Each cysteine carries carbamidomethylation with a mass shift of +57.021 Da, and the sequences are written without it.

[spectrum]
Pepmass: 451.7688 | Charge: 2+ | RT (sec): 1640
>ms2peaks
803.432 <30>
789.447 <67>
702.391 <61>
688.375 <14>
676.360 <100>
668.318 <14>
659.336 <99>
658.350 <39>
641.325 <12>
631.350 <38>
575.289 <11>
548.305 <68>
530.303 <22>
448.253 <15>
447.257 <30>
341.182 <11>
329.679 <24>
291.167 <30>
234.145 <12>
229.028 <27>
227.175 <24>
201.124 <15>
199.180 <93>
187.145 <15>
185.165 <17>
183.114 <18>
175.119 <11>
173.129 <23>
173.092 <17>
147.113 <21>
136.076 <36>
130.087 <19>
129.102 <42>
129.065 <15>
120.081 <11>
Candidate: ILQTGVGSK
How sure: very high, 99%
Modified residues: none
Theoretical neutral mass: 901.5233 Da
Cleavages seen: 7 of 8
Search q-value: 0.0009
Organism: Homo sapiens
Neutral mass: 901.523 Da
Ions assigned: 129.102 is y1-H2O; 130.087 is y1-NH3; 147.113 is y1; 199.180 is a2; 227.175 is b2; 234.145 is y2; 291.167 is y3; 329.679 is y7-H2O 2+; 447.257 is y5; 548.305 is y6; 658.350 is y7-H2O; 659.336 is y7-NH3; 676.360 is y7; 789.447 is y8

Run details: The specimen is from Homo sapiens. The sample: material: frontal cortex; clinical group: Alzheimer's disease. The protease used was trypsin. Tandem mass spectra were obtained on Orbitrap Eclipse by means of HCD fragmentation.